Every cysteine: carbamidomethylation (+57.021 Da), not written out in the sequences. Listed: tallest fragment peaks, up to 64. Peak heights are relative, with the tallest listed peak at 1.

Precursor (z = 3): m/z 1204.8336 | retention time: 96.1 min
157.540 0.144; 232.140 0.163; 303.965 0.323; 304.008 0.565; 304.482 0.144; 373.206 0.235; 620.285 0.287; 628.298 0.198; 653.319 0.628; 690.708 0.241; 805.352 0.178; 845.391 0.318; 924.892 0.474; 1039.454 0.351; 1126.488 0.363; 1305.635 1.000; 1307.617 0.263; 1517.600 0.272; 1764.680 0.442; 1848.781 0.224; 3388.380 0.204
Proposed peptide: YATHFPQPGDEGYDDAPSFEDFSSFMDNNPSK
How sure: about even
Peaks accounted for:
620.285	b5
805.352	y7
845.391	b7
924.892	y16^2
1039.454	y9
1126.488	y10
1517.600	y13
1848.781	y16

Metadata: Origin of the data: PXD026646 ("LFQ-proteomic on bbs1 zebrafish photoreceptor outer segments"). Sample origin: Danio rerio. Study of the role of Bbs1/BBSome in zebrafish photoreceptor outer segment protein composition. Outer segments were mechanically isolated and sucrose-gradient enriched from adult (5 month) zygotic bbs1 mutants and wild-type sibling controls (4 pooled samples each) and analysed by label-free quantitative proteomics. Experimental condition: material: photoreceptor outer segments (retina); genotype: bbs1 knockout; time: adult, 5 months; extract: sucrose gradient enriched outer segments. Proteins were proteolysed with trypsin. Tandem mass spectra were obtained on Q Exactive HF by means of HCD fragmentation.